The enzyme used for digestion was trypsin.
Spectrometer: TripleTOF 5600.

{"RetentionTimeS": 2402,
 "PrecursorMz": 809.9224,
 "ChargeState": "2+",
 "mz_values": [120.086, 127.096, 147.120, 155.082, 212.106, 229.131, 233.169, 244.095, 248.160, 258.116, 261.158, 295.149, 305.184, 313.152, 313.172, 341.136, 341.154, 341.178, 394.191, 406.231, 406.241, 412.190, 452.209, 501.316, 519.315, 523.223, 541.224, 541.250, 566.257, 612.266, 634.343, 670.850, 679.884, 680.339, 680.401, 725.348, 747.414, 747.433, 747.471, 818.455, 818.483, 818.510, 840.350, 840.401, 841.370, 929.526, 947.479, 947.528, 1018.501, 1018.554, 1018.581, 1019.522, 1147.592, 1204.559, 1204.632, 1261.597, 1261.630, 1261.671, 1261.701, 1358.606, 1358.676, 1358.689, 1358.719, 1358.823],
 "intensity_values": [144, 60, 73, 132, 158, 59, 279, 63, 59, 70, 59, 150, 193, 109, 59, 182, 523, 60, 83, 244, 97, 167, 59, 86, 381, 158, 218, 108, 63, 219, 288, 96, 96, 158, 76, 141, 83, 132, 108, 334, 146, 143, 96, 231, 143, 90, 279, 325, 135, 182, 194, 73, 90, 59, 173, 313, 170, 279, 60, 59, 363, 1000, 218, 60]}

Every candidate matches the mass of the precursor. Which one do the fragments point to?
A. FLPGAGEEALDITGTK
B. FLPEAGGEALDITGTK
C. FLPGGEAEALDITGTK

Choice C, FLPGGEAEALDITGTK. Series b and y, matched ions: 12 for A, 11 for B and 14 for C.

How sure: very high, 99%
Marked peaks: {"519.315": "y5", "1358.676": "y14", "818.455": "y8", "947.528": "y9", "634.343": "y6", "233.169": "a2", "406.231": "y4", "541.224": "internal-PGGEAE", "305.184": "y3", "1018.554": "y10", "1204.632": "y12", "1261.630": "y13", "412.190": "internal-PGGEA", "212.106": "internal-PGG", "747.433": "y7", "670.850": "y14-H2O²⁺", "929.526": "y9-H2O", "1147.592": "y11", "501.316": "y5-H2O", "244.095": "internal-GGE", "248.160": "y2", "261.158": "b2"}